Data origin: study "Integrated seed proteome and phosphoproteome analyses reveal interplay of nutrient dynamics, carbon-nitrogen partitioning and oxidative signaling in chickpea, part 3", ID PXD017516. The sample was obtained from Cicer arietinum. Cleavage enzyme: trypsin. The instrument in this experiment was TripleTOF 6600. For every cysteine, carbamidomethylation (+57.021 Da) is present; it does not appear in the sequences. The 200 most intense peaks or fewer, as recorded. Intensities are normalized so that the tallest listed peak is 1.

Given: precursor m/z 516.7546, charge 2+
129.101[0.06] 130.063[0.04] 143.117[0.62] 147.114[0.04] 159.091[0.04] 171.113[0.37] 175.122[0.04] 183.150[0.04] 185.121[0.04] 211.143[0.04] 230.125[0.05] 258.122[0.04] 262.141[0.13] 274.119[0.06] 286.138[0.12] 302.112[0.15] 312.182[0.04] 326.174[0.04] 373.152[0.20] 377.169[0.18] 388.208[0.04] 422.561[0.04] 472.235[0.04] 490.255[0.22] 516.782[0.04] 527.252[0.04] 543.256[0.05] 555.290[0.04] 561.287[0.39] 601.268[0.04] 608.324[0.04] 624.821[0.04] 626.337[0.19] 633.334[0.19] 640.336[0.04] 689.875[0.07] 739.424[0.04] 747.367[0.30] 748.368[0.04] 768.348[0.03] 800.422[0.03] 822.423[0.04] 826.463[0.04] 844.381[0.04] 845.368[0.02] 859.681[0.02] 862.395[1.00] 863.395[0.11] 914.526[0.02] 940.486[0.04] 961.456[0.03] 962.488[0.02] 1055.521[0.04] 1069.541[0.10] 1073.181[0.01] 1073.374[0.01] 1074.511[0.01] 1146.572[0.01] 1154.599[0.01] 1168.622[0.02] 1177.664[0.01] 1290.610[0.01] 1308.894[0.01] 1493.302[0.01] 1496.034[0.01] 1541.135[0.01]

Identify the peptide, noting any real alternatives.
AVDWAIDDK
Confidence: 99%
Alternatives: none close

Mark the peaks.
y1-H2O 129.101 | a2 143.117 | y1 147.114 | imm(W) 159.091 | b2 171.113 | WA internal 258.122 | y2 262.141 | DW-CO internal 274.119 | b3 286.138 | DW internal 302.112 | DWA internal 373.152 | y3 377.169 | y4-H2O 472.235 | y4 490.255 | b5 543.256 | y5 561.287 | y6 747.367 | y6 iso1 748.368 | y7-H2O 844.381 | y7-NH3 845.368 | y7 862.395 | y7 iso1 863.395 | y8 961.456